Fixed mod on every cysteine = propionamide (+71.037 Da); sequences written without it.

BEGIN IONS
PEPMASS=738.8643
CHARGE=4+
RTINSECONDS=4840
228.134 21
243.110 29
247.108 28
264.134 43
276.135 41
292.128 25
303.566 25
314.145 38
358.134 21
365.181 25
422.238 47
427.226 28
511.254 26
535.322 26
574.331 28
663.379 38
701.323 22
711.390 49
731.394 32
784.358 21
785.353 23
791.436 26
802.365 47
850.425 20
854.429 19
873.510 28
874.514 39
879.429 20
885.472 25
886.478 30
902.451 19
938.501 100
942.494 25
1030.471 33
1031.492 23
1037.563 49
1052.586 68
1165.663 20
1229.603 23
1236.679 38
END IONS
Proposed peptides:
  QYPPSTQVELQNDGAESAVFQQLFQK	90%
Elemental formula: C131H198N34O44; Precursor mass error: -0.7 ppm; Intensity explained: 39%; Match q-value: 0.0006; From protein: Villin-1 (VIL1, Q3SZP7); Position in protein: 323-348; Species: Bos taurus
Marked peaks: 264.134 = a_2, 292.128 = b_2, 358.134 = int QND, 422.238 = y_3, 535.322 = y_4, 663.379 = y_5, 784.358 = b_7-H2O, 785.353 = b_7-NH3, 791.436 = y_6, 802.365 = b_7, 938.501 = y_7, 1030.471 = b_9, 1037.563 = y_8

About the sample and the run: The sample material stems from Bos taurus. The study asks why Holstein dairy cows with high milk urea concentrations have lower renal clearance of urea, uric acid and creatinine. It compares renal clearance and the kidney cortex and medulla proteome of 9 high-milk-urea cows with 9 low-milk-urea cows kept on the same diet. Sample conditions: strain: German Holstein; material: kidney cortex and medulla; medium: total mixed ration, 15% crude protein. Digestion protease: trypsin. Data were collected on Q Exactive HF.